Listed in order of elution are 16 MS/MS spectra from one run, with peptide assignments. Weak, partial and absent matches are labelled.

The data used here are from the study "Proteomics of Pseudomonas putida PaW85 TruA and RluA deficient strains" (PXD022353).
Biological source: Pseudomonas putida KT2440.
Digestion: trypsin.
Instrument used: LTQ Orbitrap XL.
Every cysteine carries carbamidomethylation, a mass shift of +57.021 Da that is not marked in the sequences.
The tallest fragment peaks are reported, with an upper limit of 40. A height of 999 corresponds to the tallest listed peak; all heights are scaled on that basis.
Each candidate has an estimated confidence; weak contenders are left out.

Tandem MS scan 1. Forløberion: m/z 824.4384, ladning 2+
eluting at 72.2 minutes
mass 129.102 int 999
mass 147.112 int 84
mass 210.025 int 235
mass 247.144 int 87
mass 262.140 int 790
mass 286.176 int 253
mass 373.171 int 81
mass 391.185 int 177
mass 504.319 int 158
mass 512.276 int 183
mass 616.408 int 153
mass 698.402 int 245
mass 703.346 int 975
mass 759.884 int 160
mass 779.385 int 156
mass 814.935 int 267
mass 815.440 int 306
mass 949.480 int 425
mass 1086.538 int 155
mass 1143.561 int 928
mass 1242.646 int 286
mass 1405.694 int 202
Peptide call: KIYVGHGITTSVEDK as its M+1 isotope
Confidence: high
Close rivals: n/a
Ions assigned: 129.102 (y1-H2O+); 147.112 (y1+); 262.140 (y2+); 373.171 (y3-H2O+); 391.185 (y3+); 504.319 (b4+); 698.402 (b6+); 703.346 (y13++); 759.884 (y14++); 779.385 (y7+); 814.935 (precursor-H2O++); 815.440 (precursor-NH3++); 949.480 (y9+); 1086.538 (y10+); 1143.561 (y11+); 1242.646 (y12+); 1405.694 (y13+)

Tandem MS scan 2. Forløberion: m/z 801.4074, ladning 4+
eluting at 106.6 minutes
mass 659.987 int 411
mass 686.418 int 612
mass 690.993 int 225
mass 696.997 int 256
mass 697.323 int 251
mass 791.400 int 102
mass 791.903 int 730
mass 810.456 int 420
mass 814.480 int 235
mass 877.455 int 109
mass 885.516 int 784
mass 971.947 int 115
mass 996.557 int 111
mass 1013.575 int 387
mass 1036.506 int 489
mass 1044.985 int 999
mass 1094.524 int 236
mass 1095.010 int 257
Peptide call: DNRIIHLEQQHEGSESSQVQAQGQLLQK as its M+2 isotope
Confidence: low
Close rivals: n/a
Ions assigned: 686.418 (y6+); 696.997 (b18+++); 814.480 (y7+); 885.516 (y8+); 971.947 (b17-H2O++); 996.557 (y9-NH3+); 1013.575 (y9+); 1044.985 (b18++); 1094.524 (b19++)

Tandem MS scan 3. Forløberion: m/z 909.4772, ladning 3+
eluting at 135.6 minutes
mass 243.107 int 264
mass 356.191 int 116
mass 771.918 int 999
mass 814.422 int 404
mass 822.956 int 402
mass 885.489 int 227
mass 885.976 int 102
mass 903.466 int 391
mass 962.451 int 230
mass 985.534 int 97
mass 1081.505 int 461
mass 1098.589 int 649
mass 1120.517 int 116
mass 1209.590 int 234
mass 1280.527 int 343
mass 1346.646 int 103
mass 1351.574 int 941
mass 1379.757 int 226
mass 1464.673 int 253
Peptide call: RAAGETSALLGAPIAHKDLFCTNGVR as its M+1 isotope
Confidence: low
Close rivals: n/a
Ions assigned: 814.422 (y14++); 822.956 (b17++); 903.466 (precursor-NH3+++); 1081.505 (y9+); 1098.589 (b12+); 1209.590 (y10+); 1346.646 (y11+); 1379.757 (b15+)

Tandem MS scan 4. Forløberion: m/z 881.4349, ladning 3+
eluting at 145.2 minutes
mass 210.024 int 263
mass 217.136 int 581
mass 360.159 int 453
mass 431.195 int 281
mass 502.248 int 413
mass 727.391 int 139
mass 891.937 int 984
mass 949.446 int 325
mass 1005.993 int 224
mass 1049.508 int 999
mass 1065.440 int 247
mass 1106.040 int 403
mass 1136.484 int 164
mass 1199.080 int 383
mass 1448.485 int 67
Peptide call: LMDALSLDPVEEASEDKAPKPEEK as its M+1 isotope
Confidence: fairly high
Close rivals: n/a
Ions assigned: 217.136 (a2+); 360.159 (b3+); 431.195 (b4+); 502.248 (y4+); 727.391 (y6+); 891.937 (y16++); 949.446 (y17++); 1005.993 (y18++); 1049.508 (y19++); 1106.040 (y20++); 1199.080 (y22++)

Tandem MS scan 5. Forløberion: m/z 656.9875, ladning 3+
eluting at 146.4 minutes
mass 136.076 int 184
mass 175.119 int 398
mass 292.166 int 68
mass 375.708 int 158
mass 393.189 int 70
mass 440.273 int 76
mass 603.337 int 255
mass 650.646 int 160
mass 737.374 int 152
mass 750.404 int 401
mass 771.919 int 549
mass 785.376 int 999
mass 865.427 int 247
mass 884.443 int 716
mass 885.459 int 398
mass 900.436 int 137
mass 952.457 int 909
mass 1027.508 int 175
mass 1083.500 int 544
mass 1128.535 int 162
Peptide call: ERELEQVMSDFYHKR as its M+2 isotope
Confidence: high
Close rivals: n/a
Ions assigned: 136.076 (immonium Y); 175.119 (y1+); 375.708 (y5++); 393.189 (b6++); 440.273 (y3+); 603.337 (y4+); 650.646 (precursor-NH3+++); 750.404 (y5+); 785.376 (b6+); 865.427 (y6+); 884.443 (b7+); 952.457 (y7+); 1083.500 (y8+)

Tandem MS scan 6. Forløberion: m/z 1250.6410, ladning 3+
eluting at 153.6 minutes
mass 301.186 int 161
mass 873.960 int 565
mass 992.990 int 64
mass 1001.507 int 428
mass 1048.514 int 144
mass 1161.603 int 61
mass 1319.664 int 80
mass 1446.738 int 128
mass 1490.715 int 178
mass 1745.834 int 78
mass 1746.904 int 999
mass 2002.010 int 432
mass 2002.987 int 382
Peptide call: DSLEQLLEVYRQLIEVASGERQSIVDEMTQIR as its M+2 isotope
Confidence: low
Close rivals: SGERLELSEAALELLLNYSWPGN(deam)M(ox)RQLHHVLR as its M+1 isotope - very low; SGERLELSEAALELLLN(deam)YSWPGNM(ox)RQLHHVLR as its M+1 isotope - very low
Ions assigned (best match): 1319.664 (y11+)

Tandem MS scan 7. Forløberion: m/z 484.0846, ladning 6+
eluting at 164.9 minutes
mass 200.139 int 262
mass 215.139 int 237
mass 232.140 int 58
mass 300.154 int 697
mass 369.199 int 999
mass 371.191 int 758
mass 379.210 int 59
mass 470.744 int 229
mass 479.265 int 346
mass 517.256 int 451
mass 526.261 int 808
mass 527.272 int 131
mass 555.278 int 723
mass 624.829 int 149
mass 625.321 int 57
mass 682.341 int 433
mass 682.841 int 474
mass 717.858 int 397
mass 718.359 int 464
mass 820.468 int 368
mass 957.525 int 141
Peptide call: LLHFHMGSQIANLADYQHGFKEAIR as its M+3 isotope
Confidence: fairly high
Close rivals: n/a
Ions assigned: 300.154 (int. LAD); 479.265 (y8++); 517.256 (b9-H2O++); 526.261 (b9++); 624.829 (y10++); 682.341 (y11++); 682.841 (y11++ 13C); 717.858 (y12++); 718.359 (y12++ 13C); 820.468 (y7+); 957.525 (y8+)

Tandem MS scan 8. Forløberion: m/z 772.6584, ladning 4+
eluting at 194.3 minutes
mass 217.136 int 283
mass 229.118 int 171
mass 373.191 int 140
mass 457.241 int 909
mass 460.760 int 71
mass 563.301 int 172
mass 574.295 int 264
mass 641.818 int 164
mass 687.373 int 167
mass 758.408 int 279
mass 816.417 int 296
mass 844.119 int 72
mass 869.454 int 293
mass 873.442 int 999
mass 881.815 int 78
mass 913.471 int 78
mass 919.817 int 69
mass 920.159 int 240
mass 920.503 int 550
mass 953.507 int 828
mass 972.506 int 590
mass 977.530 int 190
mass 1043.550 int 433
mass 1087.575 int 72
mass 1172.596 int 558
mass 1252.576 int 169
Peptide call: DITDLADKLLHNPERIEVTPPNTTVER as its M+1 isotope
Confidence: low
Close rivals: n/a
Ions assigned: 229.118 (b2+); 457.241 (y8++); 816.417 (y7+); 869.454 (y15++); 913.471 (y8+); 919.817 (y24+++); 920.159 (y24+++ 13C); 953.507 (y25+++); 1087.575 (b19++)

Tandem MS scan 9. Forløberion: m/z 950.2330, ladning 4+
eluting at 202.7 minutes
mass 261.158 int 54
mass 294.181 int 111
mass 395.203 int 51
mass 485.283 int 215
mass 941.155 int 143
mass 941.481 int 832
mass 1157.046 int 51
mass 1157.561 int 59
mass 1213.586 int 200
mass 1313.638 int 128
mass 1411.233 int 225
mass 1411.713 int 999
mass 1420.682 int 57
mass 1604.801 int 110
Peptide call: IFTEEGVSIPVTVIEIEPN(deam)RVTQFKTEETDGYR
Confidence: very low
Close rivals: IFTEEGVSIPVTVIEIEPNRVTQ(deam)FKTEETDGYR - very low
The peaks do not settle the modification site.
Ions assigned (best match): 261.158 (b2+); 395.203 (y3+); 485.283 (int. RVTQ); 941.481 (y24+++); 1157.046 (y19++); 1213.586 (y20++); 1313.638 (y22++); 1411.713 (y24++)

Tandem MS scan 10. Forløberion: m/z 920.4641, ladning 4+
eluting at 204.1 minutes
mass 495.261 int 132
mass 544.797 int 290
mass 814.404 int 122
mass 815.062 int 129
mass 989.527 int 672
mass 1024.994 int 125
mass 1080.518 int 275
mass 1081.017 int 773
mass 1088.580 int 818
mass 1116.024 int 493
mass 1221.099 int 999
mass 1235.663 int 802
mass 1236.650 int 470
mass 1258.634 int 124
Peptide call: KHYLGLNYVFPIASDQSLTLDFNGYKSDIDNK as its M+3 isotope
Confidence: low
Close rivals: n/a
Ions assigned: 495.261 (b8++); 544.797 (b9++); 814.404 (y22+++); 989.527 (b8+); 1080.518 (y19++); 1081.017 (y19++ 13C); 1088.580 (b9+); 1116.024 (y20++); 1221.099 (y22++); 1235.663 (b10+)

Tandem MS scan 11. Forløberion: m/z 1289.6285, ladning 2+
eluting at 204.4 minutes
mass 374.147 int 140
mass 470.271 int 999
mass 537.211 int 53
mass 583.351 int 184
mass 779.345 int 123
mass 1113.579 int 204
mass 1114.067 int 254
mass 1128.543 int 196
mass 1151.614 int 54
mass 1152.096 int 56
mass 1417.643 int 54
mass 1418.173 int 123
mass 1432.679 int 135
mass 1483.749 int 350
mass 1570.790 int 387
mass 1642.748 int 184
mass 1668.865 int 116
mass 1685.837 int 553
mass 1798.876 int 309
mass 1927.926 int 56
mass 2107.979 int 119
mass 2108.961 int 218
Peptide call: NVCYLEIDSPYGHDAFLIPTPR as its M+1 isotope
Confidence: fairly high
Close rivals: n/a
Ions assigned: 374.147 (b3+); 470.271 (y4+); 537.211 (b4+); 583.351 (y5+); 779.345 (b6+); 1483.749 (y13+); 1570.790 (y14+); 1685.837 (y15+); 1927.926 (y17+); 2107.979 (b18+)

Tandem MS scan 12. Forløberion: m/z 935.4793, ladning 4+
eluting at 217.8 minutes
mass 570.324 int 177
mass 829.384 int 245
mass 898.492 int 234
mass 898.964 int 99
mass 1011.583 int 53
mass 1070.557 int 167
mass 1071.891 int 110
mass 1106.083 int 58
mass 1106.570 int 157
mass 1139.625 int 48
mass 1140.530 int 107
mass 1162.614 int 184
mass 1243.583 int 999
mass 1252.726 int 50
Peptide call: LQQKVEATLQIPGGEVVANAEHEDMYAAIDALADK as its M+1 isotope
Confidence: low
Close rivals: n/a
Ions assigned: 570.324 (b10++); 829.384 (y24+++); 898.492 (b8+); 1011.583 (b9+); 1139.625 (b10+); 1243.583 (y24++); 1252.726 (b11+)

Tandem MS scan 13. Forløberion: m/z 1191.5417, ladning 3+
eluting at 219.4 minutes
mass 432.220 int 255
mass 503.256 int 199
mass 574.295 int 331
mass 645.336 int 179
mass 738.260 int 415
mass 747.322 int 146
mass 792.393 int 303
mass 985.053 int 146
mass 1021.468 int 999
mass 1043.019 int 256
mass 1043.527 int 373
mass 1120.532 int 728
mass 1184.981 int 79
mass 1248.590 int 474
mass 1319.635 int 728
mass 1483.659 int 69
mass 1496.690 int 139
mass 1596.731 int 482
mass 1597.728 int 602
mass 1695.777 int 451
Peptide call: MYGNSAMPYLDGSNPYLVNYAQVNDFAAAQER as its M+3 isotope
Confidence: medium
Close rivals: MYGN(deam)SAMPYLDGSNPYLVNYAQVNDFAAAQER as its M+2 isotope - very low; MYGNSAMPYLDGSN(deam)PYLVNYAQVNDFAAAQER as its M+2 isotope - very low
Either deamidation, or the instrument picked a heavier isotope.
Ions assigned (best match): 432.220 (y3+); 503.256 (y4+); 574.295 (y5+); 645.336 (y6+); 738.260 (b7-NH3+); 792.393 (y7+); 1021.468 (y9+); 1120.532 (y10+); 1248.590 (y11+); 1319.635 (y12+); 1596.731 (y14+); 1597.728 (y14+ 13C); 1695.777 (y15+)

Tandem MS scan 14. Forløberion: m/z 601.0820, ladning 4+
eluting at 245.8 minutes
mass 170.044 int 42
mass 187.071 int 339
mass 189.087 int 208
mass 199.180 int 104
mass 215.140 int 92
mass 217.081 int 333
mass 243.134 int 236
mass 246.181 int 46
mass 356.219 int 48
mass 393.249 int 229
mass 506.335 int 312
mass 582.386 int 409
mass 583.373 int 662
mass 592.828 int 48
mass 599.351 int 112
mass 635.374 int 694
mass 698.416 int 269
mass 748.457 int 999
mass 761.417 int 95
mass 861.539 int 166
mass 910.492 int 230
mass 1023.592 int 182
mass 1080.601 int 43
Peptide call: SELIRVPDIGSGEGEIIELFVK as its M+1 isotope
Confidence: high
Close rivals: n/a
Ions assigned: 187.071 (int. GE); 189.087 (a2+); 215.140 (int. EL-CO); 217.081 (b2+); 243.134 (int. EL); 246.181 (y2+); 356.219 (int. ELI); 393.249 (y3+); 506.335 (y4+); 599.351 (b5+); 635.374 (y5+); 698.416 (b6+); 748.457 (y6+); 861.539 (y7+); 910.492 (b8+); 1023.592 (b9+); 1080.601 (b10+)

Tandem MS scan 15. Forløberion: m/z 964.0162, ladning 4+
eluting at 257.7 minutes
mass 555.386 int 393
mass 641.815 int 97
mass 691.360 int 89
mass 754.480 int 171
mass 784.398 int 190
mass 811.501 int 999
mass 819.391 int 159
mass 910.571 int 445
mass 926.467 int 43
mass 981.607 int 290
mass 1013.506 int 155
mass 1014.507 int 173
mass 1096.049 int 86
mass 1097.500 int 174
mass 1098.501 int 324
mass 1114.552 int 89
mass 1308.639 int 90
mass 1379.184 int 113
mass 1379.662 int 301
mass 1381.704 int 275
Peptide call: AIAEHYQIGLEGVWFVGDSKGDLEAALAVGAQPVLVK as its M+2 isotope
Confidence: fairly high
Close rivals: n/a
Ions assigned: 555.386 (y5+); 641.815 (b12++); 691.360 (b13++); 754.480 (y7+); 784.398 (b14++); 811.501 (y8+); 910.571 (y9+); 926.467 (b8+); 981.607 (y10+); 1379.184 (b26++); 1381.704 (b13+)

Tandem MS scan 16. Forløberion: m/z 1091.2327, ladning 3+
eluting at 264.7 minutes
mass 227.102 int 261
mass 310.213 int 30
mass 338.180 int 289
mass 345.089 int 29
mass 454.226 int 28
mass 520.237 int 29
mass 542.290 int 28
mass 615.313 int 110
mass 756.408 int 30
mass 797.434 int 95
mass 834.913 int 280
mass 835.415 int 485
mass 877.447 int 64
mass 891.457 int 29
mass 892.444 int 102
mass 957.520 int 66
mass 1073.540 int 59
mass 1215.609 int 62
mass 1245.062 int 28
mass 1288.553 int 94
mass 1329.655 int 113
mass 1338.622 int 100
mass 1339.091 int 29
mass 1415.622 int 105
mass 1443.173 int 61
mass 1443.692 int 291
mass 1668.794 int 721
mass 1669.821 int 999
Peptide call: AAEFTITVNSVSAPVLPELNEEFFAQFGIK as its M+3 isotope
Confidence: low
Close rivals: AAEFTITVNSVSAPVLPELN(deam)EEFFAQFGIK as its M+2 isotope - very low
Either deamidation, or the instrument picked a heavier isotope.
Ions assigned (best match): 310.213 (int. PVL); 454.226 (int. PELN); 520.237 (b5+); 615.313 (b6-H2O+); 834.913 (y14++); 835.415 (y14++ 13C); 891.457 (y15++); 957.520 (y8+); 1215.609 (y10+); 1329.655 (y11+); 1668.794 (y14+)